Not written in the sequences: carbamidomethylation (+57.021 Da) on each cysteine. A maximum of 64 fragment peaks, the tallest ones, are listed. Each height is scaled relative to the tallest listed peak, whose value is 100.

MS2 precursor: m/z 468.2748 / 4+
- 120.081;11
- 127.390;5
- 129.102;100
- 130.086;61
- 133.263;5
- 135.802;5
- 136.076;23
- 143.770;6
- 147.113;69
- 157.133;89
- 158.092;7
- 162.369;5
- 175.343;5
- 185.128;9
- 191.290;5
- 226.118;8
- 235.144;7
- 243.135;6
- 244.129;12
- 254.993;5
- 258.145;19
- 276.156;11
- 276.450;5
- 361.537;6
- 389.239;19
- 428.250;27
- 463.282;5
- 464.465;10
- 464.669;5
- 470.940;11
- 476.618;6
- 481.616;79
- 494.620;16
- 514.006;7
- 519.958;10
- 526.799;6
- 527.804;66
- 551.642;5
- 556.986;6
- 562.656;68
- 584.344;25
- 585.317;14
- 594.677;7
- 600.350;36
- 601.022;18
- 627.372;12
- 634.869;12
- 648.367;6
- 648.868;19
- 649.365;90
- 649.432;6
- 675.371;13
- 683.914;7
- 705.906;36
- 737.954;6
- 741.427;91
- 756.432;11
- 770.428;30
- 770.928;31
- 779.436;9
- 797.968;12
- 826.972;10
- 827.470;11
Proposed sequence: AIKDERLRSALLDLEK
Posterior probability: 99%
Modified residues: none | Calculated mass: 1869.0684 Da | Mass error: +0.9 ppm | Explained intensity: 62% | Organism: Trichoplusia ni | Precursor neutral mass: 1869.070 Da | Stretches of unproven order: E5-L11
Identified fragments: 129.102 (y1-H2O+), 741.427 (b13++), 157.133 (a2+), 481.616 (y12+++), 147.113 (y1+), 562.656 (y14+++), 130.086 (y1-NH3+), 600.350 (y15+++), 770.928 (y13-H2O++ M+1), 770.428 (y13-H2O++), 428.250 (b4+), 389.239 (y3+), 258.145 (y2-H2O+), 494.620 (b13+++), 244.129 (KD internal), 627.372 (b11++), 797.968 (b14++), 276.156 (y2+), 519.958 (y13+++), 185.128 (b2+), 779.436 (y13++), 683.914 (b12++), 526.799 (b9-NH3++), 243.135 (LE internal)

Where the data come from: The sample under study is from Trichoplusia ni. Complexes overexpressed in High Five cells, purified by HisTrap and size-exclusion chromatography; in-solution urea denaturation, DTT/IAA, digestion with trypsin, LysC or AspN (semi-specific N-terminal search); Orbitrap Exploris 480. Conditions of this sample: strain: High Five cells; material: purified recombinant human UBR4/KCMF1/CALM1 complex with copurified insect proteins; extract: HisTrap affinity and size-exclusion purification. Peptides were produced with trypsin as the protease. The peptide ions were fragmented by HCD; the mass spectrometer was Orbitrap Exploris 480.